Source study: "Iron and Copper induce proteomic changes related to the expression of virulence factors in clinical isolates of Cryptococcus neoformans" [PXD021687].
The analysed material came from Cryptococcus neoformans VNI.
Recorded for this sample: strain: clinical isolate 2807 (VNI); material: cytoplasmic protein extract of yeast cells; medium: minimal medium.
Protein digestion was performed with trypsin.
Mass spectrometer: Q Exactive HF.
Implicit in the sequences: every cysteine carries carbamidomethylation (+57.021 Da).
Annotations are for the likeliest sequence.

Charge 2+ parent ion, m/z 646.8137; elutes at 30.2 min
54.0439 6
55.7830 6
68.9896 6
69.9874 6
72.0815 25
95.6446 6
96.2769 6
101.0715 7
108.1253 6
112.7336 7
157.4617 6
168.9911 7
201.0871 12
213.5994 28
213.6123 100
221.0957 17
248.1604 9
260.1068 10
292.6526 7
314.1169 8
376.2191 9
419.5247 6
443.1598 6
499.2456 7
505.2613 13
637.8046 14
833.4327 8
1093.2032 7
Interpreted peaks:
ion	m/z
y2	248.1604
y3	376.2191
y4	505.2613
y7	833.4327
b2	260.1068
b3-17	314.1169
b4-17	443.1598
a1	101.0715
p-18^2	637.8046
Call: QMAENTIEQTK [secure]
Modifications: none
Elemental formula: C52H89N15O21S
Calculated monoisotopic mass: 1291.6078 Da
Backbone bonds with an ion: 5 of 10
Protein's organism: Cryptococcus neoformans
Precursor neutral mass: 1291.613 Da